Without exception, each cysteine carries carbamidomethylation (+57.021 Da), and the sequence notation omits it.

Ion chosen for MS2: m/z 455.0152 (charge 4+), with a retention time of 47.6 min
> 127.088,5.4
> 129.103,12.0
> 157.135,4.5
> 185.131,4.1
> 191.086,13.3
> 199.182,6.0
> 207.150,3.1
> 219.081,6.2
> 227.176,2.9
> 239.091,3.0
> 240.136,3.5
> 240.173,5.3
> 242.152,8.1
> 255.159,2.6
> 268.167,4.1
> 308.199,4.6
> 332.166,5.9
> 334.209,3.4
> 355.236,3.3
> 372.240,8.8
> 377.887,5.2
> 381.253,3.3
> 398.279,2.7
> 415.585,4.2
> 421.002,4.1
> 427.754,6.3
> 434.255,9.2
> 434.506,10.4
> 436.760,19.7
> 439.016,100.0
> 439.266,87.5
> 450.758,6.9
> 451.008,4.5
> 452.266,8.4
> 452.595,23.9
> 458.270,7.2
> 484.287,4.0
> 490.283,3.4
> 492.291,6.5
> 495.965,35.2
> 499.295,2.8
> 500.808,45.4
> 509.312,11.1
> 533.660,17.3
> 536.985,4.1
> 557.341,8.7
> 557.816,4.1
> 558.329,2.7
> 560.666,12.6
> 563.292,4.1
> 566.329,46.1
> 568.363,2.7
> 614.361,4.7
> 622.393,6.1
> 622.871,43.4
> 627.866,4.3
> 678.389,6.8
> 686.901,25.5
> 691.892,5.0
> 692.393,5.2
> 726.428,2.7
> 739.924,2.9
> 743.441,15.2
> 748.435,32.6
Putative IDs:
* M[Oxidation]AILQIMKELNKRGR (very strong)
Modifications: oxidation on M1; Chemical formula: C77H141N25O21S2; Intensity explained: 76%; Bonds covered: 9 of 14; Protein: Transcription intermediary factor 1-beta (TRIM28, Q13263); Species: Homo sapiens; Measured neutral mass: 1816.032 Da; Order not fixed by the main ion series: L10-R15
Assignments: int. AI-CO 157.135, int. AI 185.131, a2 191.086, int. IL-CO 199.182, b2 219.081, int. IL 227.176, int. LQ 242.152, b3-CH4SO 268.167, b3 332.166, y8+++ 334.209, int. ILQ 355.236, y6++ 372.240, y9+++ 377.887, b4-CH4SO 381.253, y10+++ 415.585, y7-H2O++ 427.754, y7++ 436.760, parent-CH4SO++++ 439.016, parent-CH4SO++++ 13C 439.266, parent-NH3++++ 450.758, parent-NH3++++ 13C 451.008, y11+++ 458.270, y8-NH3++ 492.291, y12+++ 495.965, y8++ 500.808, b5-CH4SO 509.312, y13+++ 533.660, y14+++ 557.341, y9-NH3++ 557.816, y9++ 566.329, y10-NH3++ 614.361, b6-CH4SO 622.393, y10++ 622.871, y11-NH3++ 678.389, y11++ 686.901, y12++ 743.441

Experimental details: Organism: Homo sapiens. Enzyme used for proteolysis: trypsin. Method used for fragmentation: HCD.